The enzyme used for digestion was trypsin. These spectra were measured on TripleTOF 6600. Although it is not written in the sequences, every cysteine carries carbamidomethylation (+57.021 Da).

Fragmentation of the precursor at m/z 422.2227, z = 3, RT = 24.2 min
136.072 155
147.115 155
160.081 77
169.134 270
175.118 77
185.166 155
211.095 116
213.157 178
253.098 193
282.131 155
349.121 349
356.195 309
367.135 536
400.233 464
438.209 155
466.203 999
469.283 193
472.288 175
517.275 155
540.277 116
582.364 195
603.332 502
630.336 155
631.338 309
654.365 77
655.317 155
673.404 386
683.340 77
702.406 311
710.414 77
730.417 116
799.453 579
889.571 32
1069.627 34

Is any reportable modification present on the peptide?
None.

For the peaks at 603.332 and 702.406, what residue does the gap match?
Peak-to-peak difference 99.074; matches valine (V), residue mass 99.068.

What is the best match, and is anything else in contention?
HDNVPVDDIIK, probability 99%

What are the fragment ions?
147.115 is y1; 253.098 is b2; 282.131 is b5²⁺; 349.121 is b3-H2O; 367.135 is b3; 400.233 is y7²⁺; 438.209 is a4; 466.203 is b4; 603.332 is y5; 702.406 is y6; 799.453 is y7

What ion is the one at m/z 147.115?
m/z: 147.115 | Ion: y1 | Description: the last residue (K), charge 1+

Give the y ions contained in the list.
y1, y5, y6 and y7.